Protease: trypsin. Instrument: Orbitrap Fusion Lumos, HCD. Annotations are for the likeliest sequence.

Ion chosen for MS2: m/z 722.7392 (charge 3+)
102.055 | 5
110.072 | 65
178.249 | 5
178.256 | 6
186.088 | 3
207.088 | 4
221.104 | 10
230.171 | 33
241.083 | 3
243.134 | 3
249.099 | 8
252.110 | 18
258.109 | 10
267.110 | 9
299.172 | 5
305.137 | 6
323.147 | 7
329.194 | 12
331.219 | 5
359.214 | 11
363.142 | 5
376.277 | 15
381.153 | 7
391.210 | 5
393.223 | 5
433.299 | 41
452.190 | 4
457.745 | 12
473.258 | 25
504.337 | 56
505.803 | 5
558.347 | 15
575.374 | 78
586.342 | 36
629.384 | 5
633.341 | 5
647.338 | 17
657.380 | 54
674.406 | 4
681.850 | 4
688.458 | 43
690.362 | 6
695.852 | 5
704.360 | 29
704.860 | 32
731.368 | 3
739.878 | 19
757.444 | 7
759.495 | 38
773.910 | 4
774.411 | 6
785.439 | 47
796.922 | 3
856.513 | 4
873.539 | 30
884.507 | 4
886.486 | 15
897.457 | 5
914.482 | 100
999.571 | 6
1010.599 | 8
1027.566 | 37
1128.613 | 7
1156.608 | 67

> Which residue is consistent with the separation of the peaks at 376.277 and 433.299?
The two peaks differ by 57.022; this matches glycine (G), residue mass 57.021.

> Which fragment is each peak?
376.277 is y1 +K(+229.16); 433.299 is y2 +G; 504.337 is y3 +A; 575.374 is y4 +A; 688.458 is y5 +L; 759.495 is y6 +A; 873.539 is y7 +N; 1010.599 is y8 +H; 505.803 is y8(2+); 359.214 is b1 +(+229.16)-E; 473.258 is b2 +N; 586.342 is b3 +L; 657.380 is b4 +A; 785.439 is b5 +Q; 914.482 is b6 +E; 1027.566 is b7 +I; 1156.608 is b8 +E; 647.338 is b9(2+) +H; 704.360 is b10(2+) +N; 739.878 is b11(2+) +A; 856.513 is y7-NH3; 897.457 is b6-NH3; 695.852 is b10-NH3(2+); 731.368 is b11-NH3(2+); 331.219 is a1; 558.347 is a3; 629.384 is a4; 757.444 is a5; 886.486 is a6; 999.571 is a7; 1128.613 is a8; 186.088 is internal NA; 243.134 is internal EI; 249.099 is internal EH-H2O; 252.110 is internal HN; 258.109 is internal QE; 267.110 is internal EH; 299.172 is internal NLA; 323.147 is internal HNA; 363.142 is internal EHN-H2O; 381.153 is internal EHN; 452.190 is internal EHNA; 102.055 is immonium E; 110.072 is immonium H; 230.171 is cleaved tag; 704.860 is b10(2+) iso1

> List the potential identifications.
(+229.16)-ENLAQEIEHNALAAGK(+229.16)
ID confidence: very strong
Lower-ranked matches: none

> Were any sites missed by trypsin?
It has none.

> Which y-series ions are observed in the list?
y1, y2, y3, y4, y5, y6, y7 and y8.

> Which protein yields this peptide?
AMMECR1 domain protein (Dhaf_2680, B8FW94), residues 311 to 326.